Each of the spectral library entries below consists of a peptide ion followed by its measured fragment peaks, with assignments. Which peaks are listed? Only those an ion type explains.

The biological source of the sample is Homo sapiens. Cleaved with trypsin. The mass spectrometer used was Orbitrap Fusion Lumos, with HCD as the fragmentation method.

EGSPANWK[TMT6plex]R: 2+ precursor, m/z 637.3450
- 141.102 -> 10.69 = internal-PA-CO
- 158.092 -> 7.39 = y(1)-NH3
- 169.060 -> 15.26 = b(2)-H2O
- 169.096 -> 9.07 = internal-PA
- 175.118 -> 45.07 = y(1)
- 185.092 -> 5.67 = internal-SP
- 187.071 -> 12.86 = b(2)
- 230.170 -> 48.50 = whole tag
- 256.093 -> 10.08 = b(3)-H2O
- 274.103 -> 7.22 = b(3)
- 283.140 -> 18.66 = internal-PAN
- 353.146 -> 8.07 = b(4)-H2O
- 408.241 -> 13.53 = y(4)-NH3++
- 416.754 -> 5.48 = y(4)++
- 424.185 -> 6.77 = b(5)-H2O
- 492.285 -> 37.01 = y(6)-NH3++
- 500.798 -> 87.15 = y(6)++
- 515.349 -> 24.46 = y(2)-NH3
- 535.802 -> 7.88 = y(7)-NH3++
- 544.318 -> 25.64 = y(7)++
- 564.311 -> 6.10 = y(8)-NH3++
- 572.825 -> 100.00 = y(8)++
- 628.342 -> 92.19 = prec-H2O++
- 628.835 -> 28.04 = prec-NH3++
- 701.429 -> 22.33 = y(3)-NH3
- 718.460 -> 7.82 = y(3)
- 815.474 -> 33.70 = y(4)-NH3
- 832.499 -> 8.34 = y(4)
- 886.510 -> 17.72 = y(5)-NH3
- 903.530 -> 12.08 = y(5)
- 983.562 -> 19.15 = y(6)-NH3
- 1000.588 -> 24.55 = y(6)
Conf.: 0.99

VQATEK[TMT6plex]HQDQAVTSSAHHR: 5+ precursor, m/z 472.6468
- 110.071 -> 53.27 = immonium H
- 175.118 -> 55.08 = y(1)
- 211.107 -> 16.33 = b(2)-NH3
- 225.121 -> 29.86 = y(3)++
- 228.134 -> 21.78 = b(2)
- 230.170 -> 31.57 = whole tag
- 244.092 -> 11.10 = internal-QD
- 260.641 -> 8.52 = y(4)++
- 295.151 -> 13.13 = y(2)-NH3
- 304.156 -> 11.93 = y(5)++
- 312.178 -> 51.46 = y(2)
- 315.128 -> 9.47 = internal-DQA
- 347.671 -> 14.97 = y(6)++
- 398.195 -> 26.51 = y(7)++
- 449.236 -> 59.03 = y(3)
- 520.273 -> 63.38 = y(4)
- 607.306 -> 46.83 = y(5)
- 659.395 -> 8.40 = internal-ATEK[TMT6plex]
- 694.337 -> 74.12 = y(6)
- 724.870 -> 17.36 = b(11)-NH3++
- 777.378 -> 7.70 = y(7)-H2O
- 778.365 -> 9.33 = y(7)-NH3
- 795.385 -> 100.00 = y(7)
- 894.453 -> 14.64 = y(8)
Conf.: 0.99